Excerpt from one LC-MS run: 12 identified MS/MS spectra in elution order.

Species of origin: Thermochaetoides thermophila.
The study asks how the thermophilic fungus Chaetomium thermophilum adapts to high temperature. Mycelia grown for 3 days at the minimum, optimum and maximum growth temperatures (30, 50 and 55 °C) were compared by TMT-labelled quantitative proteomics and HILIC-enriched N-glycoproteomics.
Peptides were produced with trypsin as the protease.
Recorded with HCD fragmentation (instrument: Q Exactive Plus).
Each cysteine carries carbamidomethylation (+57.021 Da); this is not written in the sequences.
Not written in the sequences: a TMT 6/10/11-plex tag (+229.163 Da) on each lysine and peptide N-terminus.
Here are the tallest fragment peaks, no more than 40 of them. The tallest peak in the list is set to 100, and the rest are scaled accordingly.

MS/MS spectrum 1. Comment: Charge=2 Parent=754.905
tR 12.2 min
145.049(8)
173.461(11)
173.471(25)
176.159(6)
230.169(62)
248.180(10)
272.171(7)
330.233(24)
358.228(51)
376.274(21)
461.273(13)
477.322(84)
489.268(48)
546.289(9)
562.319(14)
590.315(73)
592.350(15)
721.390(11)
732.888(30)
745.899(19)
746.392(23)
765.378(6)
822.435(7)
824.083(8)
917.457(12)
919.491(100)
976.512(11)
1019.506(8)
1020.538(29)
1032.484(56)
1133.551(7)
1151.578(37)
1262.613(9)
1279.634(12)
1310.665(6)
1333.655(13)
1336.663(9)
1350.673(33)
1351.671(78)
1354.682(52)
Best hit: QMTPTEDTK
Probability: 0.99
Fragment annotation:
145.049(8) [?]
173.461(11) [?]
173.471(25) [?]
176.159(6) [?]
230.169(62) [tag ion]
248.180(10) [?]
272.171(7) [?]
330.233(24) [a1]
358.228(51) [b1]
376.274(21) [y1]
461.273(13) [a2]
477.322(84) [y2]
489.268(48) [b2]
546.289(9) [?]
562.319(14) [a3]
590.315(73) [b3]
592.350(15) [y3]
721.390(11) [y4]
732.888(30) [?]
745.899(19) [precursor-H2O^2+]
746.392(23) [precursor-NH3^2+]
765.378(6) [?]
822.435(7) [y5]
824.083(8) [?]
917.457(12) [b6]
919.491(100) [y6]
976.512(11) [?]
1019.506(8) [?]
1020.538(29) [y7]
1032.484(56) [b7]
1133.551(7) [?]
1151.578(37) [y8]
1262.613(9) [?]
1279.634(12) [?]
1310.665(6) [?]
1333.655(13) [?]
1336.663(9) [?]
1350.673(33) [?]
1351.671(78) [?]
1354.682(52) [?]

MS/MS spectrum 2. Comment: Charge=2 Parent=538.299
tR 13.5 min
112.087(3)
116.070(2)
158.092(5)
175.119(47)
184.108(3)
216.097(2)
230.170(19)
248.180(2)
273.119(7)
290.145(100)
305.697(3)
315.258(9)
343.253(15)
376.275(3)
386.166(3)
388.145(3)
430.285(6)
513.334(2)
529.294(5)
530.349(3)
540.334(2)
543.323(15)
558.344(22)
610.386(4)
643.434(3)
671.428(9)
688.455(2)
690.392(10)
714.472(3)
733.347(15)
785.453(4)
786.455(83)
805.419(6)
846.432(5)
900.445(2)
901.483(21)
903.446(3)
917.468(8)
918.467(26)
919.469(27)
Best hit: ISQIDDR
Probability: 0.99
Fragment annotation:
112.087(3) [R-NH3 immonium]
116.070(2) [?]
158.092(5) [y1-NH3]
175.119(47) [y1]
184.108(3) [?]
216.097(2) [internal-SQ]
230.170(19) [tag ion]
248.180(2) [?]
273.119(7) [y2-NH3]
290.145(100) [y2]
305.697(3) [?]
315.258(9) [a1]
343.253(15) [b1]
376.275(3) [?]
386.166(3) [?]
388.145(3) [y3-NH3]
430.285(6) [b2]
513.334(2) [?]
529.294(5) [precursor-H2O^2+]
530.349(3) [a3]
540.334(2) [b3-H2O]
543.323(15) [?]
558.344(22) [b3]
610.386(4) [?]
643.434(3) [a4]
671.428(9) [b4]
688.455(2) [?]
690.392(10) [?]
714.472(3) [?]
733.347(15) [y6]
785.453(4) [?]
786.455(83) [b5]
805.419(6) [?]
846.432(5) [?]
900.445(2) [?]
901.483(21) [b6]
903.446(3) [?]
917.468(8) [?]
918.467(26) [?]
919.469(27) [?]

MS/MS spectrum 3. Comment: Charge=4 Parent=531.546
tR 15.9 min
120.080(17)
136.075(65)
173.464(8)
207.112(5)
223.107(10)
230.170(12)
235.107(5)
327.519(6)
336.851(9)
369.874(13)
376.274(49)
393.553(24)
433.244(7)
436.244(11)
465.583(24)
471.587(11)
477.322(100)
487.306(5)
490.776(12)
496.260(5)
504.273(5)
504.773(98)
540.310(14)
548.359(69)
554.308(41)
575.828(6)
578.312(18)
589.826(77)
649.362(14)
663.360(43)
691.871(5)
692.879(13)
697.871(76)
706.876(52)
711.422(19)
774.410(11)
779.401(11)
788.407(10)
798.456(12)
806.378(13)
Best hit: VAGREEHVAFSYATK
Probability: 0.99
Fragment annotation:
120.080(17) [F immonium]
136.075(65) [Y immonium]
173.464(8) [?]
207.112(5) [internal-FS-CO]
223.107(10) [?]
230.170(12) [tag ion]
235.107(5) [internal-FS]
327.519(6) [?]
336.851(9) [b7^3+]
369.874(13) [b8^3+]
376.274(49) [y1]
393.553(24) [b9^3+]
433.244(7) [?]
436.244(11) [b6^2+]
465.583(24) [?]
471.587(11) [b11^3+]
477.322(100) [y2]
487.306(5) [?]
490.776(12) [?]
496.260(5) [b7-NH3^2+]
504.273(5) [?]
504.773(98) [b7^2+]
540.310(14) [?]
548.359(69) [y3]
554.308(41) [b8^2+]
575.828(6) [?]
578.312(18) [?]
589.826(77) [b9^2+]
649.362(14) [?]
663.360(43) [b10^2+]
691.871(5) [?]
692.879(13) [?]
697.871(76) [b11-H2O^2+]
706.876(52) [b11^2+]
711.422(19) [y4]
774.410(11) [?]
779.401(11) [b12-H2O^2+]
788.407(10) [b12^2+]
798.456(12) [y5]
806.378(13) [?]

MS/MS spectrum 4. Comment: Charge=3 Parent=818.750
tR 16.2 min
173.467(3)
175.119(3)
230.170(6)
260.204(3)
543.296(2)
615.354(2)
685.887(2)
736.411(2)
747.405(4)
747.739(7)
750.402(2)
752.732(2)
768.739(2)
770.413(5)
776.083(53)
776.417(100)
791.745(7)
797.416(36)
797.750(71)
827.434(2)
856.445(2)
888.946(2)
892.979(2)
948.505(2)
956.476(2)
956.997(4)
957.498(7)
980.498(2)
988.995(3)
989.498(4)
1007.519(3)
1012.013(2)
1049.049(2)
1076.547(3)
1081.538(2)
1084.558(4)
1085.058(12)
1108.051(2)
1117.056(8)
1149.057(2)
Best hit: M(ox)TEINNKEEM(ox)ELAQAGR
Probability: 0.90
Fragment annotation:
173.467(3) [?]
175.119(3) [y1]
230.170(6) [tag ion]
260.204(3) [?]
543.296(2) [b3-CH4SO]
615.354(2) [y6]
685.887(2) [?]
736.411(2) [?]
747.405(4) [?]
747.739(7) [?]
750.402(2) [?]
752.732(2) [?]
768.739(2) [?]
770.413(5) [?]
776.083(53) [?]
776.417(100) [?]
791.745(7) [?]
797.416(36) [precursor-CH4SO^3+]
797.750(71) [precursor-CH4SO^3+ iso1]
827.434(2) [y8-CH4SO]
856.445(2) [?]
888.946(2) [?]
892.979(2) [?]
948.505(2) [?]
956.476(2) [y9-CH4SO]
956.997(4) [y15-CH4SO^2+]
957.498(7) [y15-CH4SO^2+ iso1]
980.498(2) [y15-NH3^2+]
988.995(3) [y15^2+]
989.498(4) [y15^2+ iso1]
1007.519(3) [?]
1012.013(2) [?]
1049.049(2) [?]
1076.547(3) [b14^2+]
1081.538(2) [?]
1084.558(4) [?]
1085.058(12) [?]
1108.051(2) [?]
1117.056(8) [?]
1149.057(2) [?]

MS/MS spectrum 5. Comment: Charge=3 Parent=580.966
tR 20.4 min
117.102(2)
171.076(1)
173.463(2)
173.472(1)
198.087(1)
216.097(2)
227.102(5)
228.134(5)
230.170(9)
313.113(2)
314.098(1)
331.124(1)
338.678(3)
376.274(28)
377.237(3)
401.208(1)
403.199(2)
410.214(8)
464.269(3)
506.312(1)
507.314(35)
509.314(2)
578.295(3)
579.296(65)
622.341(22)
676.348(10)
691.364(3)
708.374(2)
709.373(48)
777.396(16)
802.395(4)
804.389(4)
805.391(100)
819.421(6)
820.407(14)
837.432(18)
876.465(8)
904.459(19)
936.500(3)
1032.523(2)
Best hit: FSDPEVQSDMK
Probability: 0.99
Fragment annotation:
117.102(2) [?]
171.076(1) [?]
173.463(2) [?]
173.472(1) [?]
198.087(1) [internal-QS-H2O]
216.097(2) [internal-QS]
227.102(5) [internal-PE]
228.134(5) [internal-VQ]
230.170(9) [tag ion]
313.113(2) [internal-QSD-H2O]
314.098(1) [?]
331.124(1) [internal-QSD]
338.678(3) [?]
376.274(28) [y1]
377.237(3) [b1]
401.208(1) [?]
403.199(2) [?]
410.214(8) [y5-H2O^2+]
464.269(3) [b2]
506.312(1) [?]
507.314(35) [y2]
509.314(2) [?]
578.295(3) [?]
579.296(65) [b3]
622.341(22) [y3]
676.348(10) [b4]
691.364(3) [y4-H2O]
708.374(2) [?]
709.373(48) [y4]
777.396(16) [a5]
802.395(4) [?]
804.389(4) [?]
805.391(100) [b5]
819.421(6) [y5-H2O]
820.407(14) [y5-NH3]
837.432(18) [y5]
876.465(8) [a6]
904.459(19) [b6]
936.500(3) [y6]
1032.523(2) [b7]

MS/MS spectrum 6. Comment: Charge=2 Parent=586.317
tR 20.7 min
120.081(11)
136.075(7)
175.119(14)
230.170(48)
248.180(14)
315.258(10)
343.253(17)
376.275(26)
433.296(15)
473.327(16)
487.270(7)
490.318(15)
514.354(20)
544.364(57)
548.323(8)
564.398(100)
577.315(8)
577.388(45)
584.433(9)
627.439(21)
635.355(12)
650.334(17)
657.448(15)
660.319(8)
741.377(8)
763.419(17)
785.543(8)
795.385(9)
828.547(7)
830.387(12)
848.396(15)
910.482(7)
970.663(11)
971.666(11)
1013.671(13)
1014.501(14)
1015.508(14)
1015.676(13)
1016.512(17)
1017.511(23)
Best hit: AGEYIFSR
Probability: 0.90
Fragment annotation:
120.081(11) [F immonium]
136.075(7) [Y immonium]
175.119(14) [y1]
230.170(48) [tag ion]
248.180(14) [?]
315.258(10) [?]
343.253(17) [?]
376.275(26) [?]
433.296(15) [?]
473.327(16) [?]
487.270(7) [b3]
490.318(15) [?]
514.354(20) [?]
544.364(57) [?]
548.323(8) [?]
564.398(100) [?]
577.315(8) [precursor-H2O^2+]
577.388(45) [?]
584.433(9) [?]
627.439(21) [?]
635.355(12) [?]
650.334(17) [b4]
657.448(15) [?]
660.319(8) [?]
741.377(8) [?]
763.419(17) [b5]
785.543(8) [?]
795.385(9) [?]
828.547(7) [?]
830.387(12) [?]
848.396(15) [?]
910.482(7) [b6]
970.663(11) [?]
971.666(11) [?]
1013.671(13) [?]
1014.501(14) [?]
1015.508(14) [?]
1015.676(13) [?]
1016.512(17) [?]
1017.511(23) [?]

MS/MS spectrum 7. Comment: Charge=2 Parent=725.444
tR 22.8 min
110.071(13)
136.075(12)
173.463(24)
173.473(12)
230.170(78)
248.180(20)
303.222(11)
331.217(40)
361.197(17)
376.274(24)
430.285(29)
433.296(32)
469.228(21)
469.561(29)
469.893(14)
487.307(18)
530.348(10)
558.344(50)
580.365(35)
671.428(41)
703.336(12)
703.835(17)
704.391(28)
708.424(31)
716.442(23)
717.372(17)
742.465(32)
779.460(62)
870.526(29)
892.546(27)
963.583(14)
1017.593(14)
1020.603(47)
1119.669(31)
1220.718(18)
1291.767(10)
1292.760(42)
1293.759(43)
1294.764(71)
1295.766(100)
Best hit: TVGAIAQFGK
Probability: 0.99
Fragment annotation:
110.071(13) [?]
136.075(12) [?]
173.463(24) [?]
173.473(12) [?]
230.170(78) [tag ion]
248.180(20) [?]
303.222(11) [a1]
331.217(40) [b1]
361.197(17) [?]
376.274(24) [y1]
430.285(29) [b2]
433.296(32) [y2]
469.228(21) [?]
469.561(29) [?]
469.893(14) [?]
487.307(18) [b3]
530.348(10) [a4]
558.344(50) [b4]
580.365(35) [y3]
671.428(41) [b5]
703.336(12) [?]
703.835(17) [?]
704.391(28) [?]
708.424(31) [y4]
716.442(23) [precursor-H2O^2+]
717.372(17) [?]
742.465(32) [b6]
779.460(62) [y5]
870.526(29) [b7]
892.546(27) [y6]
963.583(14) [y7]
1017.593(14) [b8]
1020.603(47) [y8]
1119.669(31) [y9]
1220.718(18) [?]
1291.767(10) [?]
1292.760(42) [?]
1293.759(43) [?]
1294.764(71) [?]
1295.766(100) [?]

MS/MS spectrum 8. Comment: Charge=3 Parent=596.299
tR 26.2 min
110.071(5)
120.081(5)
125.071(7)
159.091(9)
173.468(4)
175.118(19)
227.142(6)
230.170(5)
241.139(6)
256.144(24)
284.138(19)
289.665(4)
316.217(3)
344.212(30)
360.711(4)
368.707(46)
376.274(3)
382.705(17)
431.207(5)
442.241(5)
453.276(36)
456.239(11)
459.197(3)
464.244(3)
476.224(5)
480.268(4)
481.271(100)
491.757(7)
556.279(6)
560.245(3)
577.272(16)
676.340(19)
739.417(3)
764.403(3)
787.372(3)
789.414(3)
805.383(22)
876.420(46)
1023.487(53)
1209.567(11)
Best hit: NHPWFAEVTWDR
Probability: 0.99
Fragment annotation:
110.071(5) [H immonium]
120.081(5) [F immonium]
125.071(7) [?]
159.091(9) [W immonium]
173.468(4) [?]
175.118(19) [y1]
227.142(6) [?]
230.170(5) [tag ion]
241.139(6) [b2^2+]
256.144(24) [internal-PW-CO]
284.138(19) [internal-PW]
289.665(4) [b3^2+]
316.217(3) [a1]
344.212(30) [b1]
360.711(4) [?]
368.707(46) [?]
376.274(3) [?]
382.705(17) [b4^2+]
431.207(5) [internal-PWF]
442.241(5) [?]
453.276(36) [a2]
456.239(11) [b5^2+]
459.197(3) [y3-NH3]
464.244(3) [b2-NH3]
476.224(5) [y3]
480.268(4) [?]
481.271(100) [b2]
491.757(7) [b6^2+]
556.279(6) [b7^2+]
560.245(3) [y4-NH3]
577.272(16) [y4]
676.340(19) [y5]
739.417(3) [?]
764.403(3) [b4]
787.372(3) [y6-H2O]
789.414(3) [?]
805.383(22) [y6]
876.420(46) [y7]
1023.487(53) [y8]
1209.567(11) [y9]

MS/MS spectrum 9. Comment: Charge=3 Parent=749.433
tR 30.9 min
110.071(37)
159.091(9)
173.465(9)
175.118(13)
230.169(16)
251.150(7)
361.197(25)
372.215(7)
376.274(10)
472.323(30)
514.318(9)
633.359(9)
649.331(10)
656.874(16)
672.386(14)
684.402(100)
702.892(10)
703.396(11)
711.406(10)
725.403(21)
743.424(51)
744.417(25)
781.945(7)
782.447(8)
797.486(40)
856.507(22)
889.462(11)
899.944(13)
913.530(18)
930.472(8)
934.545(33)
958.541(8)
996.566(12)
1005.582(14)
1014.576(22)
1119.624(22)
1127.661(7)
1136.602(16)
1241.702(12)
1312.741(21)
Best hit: QGVTGALGTLNAHLPDLLAR
Probability: 0.99
Fragment annotation:
110.071(37) [H immonium]
159.091(9) [?]
173.465(9) [?]
175.118(13) [y1]
230.169(16) [tag ion]
251.150(7) [internal-HL]
361.197(25) [?]
372.215(7) [?]
376.274(10) [?]
472.323(30) [y4]
514.318(9) [b3]
633.359(9) [?]
649.331(10) [?]
656.874(16) [?]
672.386(14) [b5]
684.402(100) [y6]
702.892(10) [?]
703.396(11) [?]
711.406(10) [?]
725.403(21) [b13^2+]
743.424(51) [b6]
744.417(25) [?]
781.945(7) [b14^2+]
782.447(8) [b14^2+ iso1]
797.486(40) [y7]
856.507(22) [b7]
889.462(11) [?]
899.944(13) [?]
913.530(18) [b8]
930.472(8) [?]
934.545(33) [y8]
958.541(8) [?]
996.566(12) [b9-H2O]
1005.582(14) [y9]
1014.576(22) [b9]
1119.624(22) [y10]
1127.661(7) [b10]
1136.602(16) [?]
1241.702(12) [b11]
1312.741(21) [b12]

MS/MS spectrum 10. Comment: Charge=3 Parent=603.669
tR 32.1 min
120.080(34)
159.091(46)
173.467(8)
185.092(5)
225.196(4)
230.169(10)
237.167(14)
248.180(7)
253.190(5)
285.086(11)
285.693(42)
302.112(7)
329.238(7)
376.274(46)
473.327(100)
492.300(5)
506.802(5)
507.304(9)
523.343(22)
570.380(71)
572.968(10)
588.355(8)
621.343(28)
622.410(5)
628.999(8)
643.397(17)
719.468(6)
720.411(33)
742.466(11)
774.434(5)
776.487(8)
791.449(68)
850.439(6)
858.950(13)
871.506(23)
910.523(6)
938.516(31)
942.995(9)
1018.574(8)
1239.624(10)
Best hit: VYEVAFWDPPK
Probability: 0.99
Fragment annotation:
120.080(34) [F immonium]
159.091(46) [W immonium]
173.467(8) [?]
185.092(5) [?]
225.196(4) [?]
230.169(10) [tag ion]
237.167(14) [y2^2+]
248.180(7) [?]
253.190(5) [?]
285.086(11) [?]
285.693(42) [y3^2+]
302.112(7) [internal-WD]
329.238(7) [b1]
376.274(46) [y1]
473.327(100) [y2]
492.300(5) [b2]
506.802(5) [?]
507.304(9) [?]
523.343(22) [?]
570.380(71) [y3]
572.968(10) [?]
588.355(8) [?]
621.343(28) [b3]
622.410(5) [?]
628.999(8) [?]
643.397(17) [?]
719.468(6) [?]
720.411(33) [b4]
742.466(11) [?]
774.434(5) [?]
776.487(8) [?]
791.449(68) [b5]
850.439(6) [?]
858.950(13) [?]
871.506(23) [?]
910.523(6) [a6]
938.516(31) [b6]
942.995(9) [?]
1018.574(8) [?]
1239.624(10) [b8]

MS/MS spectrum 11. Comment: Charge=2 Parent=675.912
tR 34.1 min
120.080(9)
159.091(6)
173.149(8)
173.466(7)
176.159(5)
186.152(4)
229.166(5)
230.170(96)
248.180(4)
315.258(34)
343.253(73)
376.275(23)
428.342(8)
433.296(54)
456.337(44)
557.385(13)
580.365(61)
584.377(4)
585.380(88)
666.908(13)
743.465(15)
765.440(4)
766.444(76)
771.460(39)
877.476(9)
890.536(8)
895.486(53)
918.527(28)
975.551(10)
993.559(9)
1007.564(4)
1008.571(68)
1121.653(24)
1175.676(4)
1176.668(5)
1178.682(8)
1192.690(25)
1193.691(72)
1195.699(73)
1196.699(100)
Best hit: LLEWFGK
Probability: 0.99
Fragment annotation:
120.080(9) [F immonium]
159.091(6) [W immonium]
173.149(8) [?]
173.466(7) [?]
176.159(5) [?]
186.152(4) [?]
229.166(5) [?]
230.170(96) [tag ion]
248.180(4) [?]
315.258(34) [a1]
343.253(73) [b1]
376.275(23) [y1]
428.342(8) [a2]
433.296(54) [y2]
456.337(44) [b2]
557.385(13) [a3]
580.365(61) [y3]
584.377(4) [?]
585.380(88) [b3]
666.908(13) [precursor-H2O^2+]
743.465(15) [a4]
765.440(4) [?]
766.444(76) [y4]
771.460(39) [b4]
877.476(9) [y5-H2O]
890.536(8) [a5]
895.486(53) [y5]
918.527(28) [b5]
975.551(10) [b6]
993.559(9) [?]
1007.564(4) [?]
1008.571(68) [y6]
1121.653(24) [?]
1175.676(4) [?]
1176.668(5) [?]
1178.682(8) [?]
1192.690(25) [?]
1193.691(72) [?]
1195.699(73) [?]
1196.699(100) [?]

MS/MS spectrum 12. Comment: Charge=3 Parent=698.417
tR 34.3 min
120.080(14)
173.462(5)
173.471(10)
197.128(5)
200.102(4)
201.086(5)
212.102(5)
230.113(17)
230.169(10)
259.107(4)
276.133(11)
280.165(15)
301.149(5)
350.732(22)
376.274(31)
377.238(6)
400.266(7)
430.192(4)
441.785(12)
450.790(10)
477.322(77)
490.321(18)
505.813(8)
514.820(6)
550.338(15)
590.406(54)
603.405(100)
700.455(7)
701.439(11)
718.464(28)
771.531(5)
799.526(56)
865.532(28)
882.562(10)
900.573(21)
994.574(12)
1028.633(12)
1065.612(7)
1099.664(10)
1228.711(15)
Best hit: FLLPVTQAEFQLTK
Probability: 0.99
Fragment annotation:
120.080(14) [F immonium]
173.462(5) [?]
173.471(10) [?]
197.128(5) [internal-PV]
200.102(4) [internal-QA]
201.086(5) [internal-AE]
212.102(5) [internal-TQ-H2O]
230.113(17) [internal-TQ]
230.169(10) [tag ion]
259.107(4) [?]
276.133(11) [internal-FQ]
280.165(15) [?]
301.149(5) [internal-TQA]
350.732(22) [y4-H2O^2+]
376.274(31) [y1]
377.238(6) [b1]
400.266(7) [?]
430.192(4) [internal-TQAE]
441.785(12) [?]
450.790(10) [?]
477.322(77) [y2]
490.321(18) [b2]
505.813(8) [?]
514.820(6) [?]
550.338(15) [?]
590.406(54) [y3]
603.405(100) [b3]
700.455(7) [b4]
701.439(11) [y4-NH3]
718.464(28) [y4]
771.531(5) [a5]
799.526(56) [b5]
865.532(28) [y5]
882.562(10) [b6-H2O]
900.573(21) [b6]
994.574(12) [y6]
1028.633(12) [b7]
1065.612(7) [y7]
1099.664(10) [b8]
1228.711(15) [b9]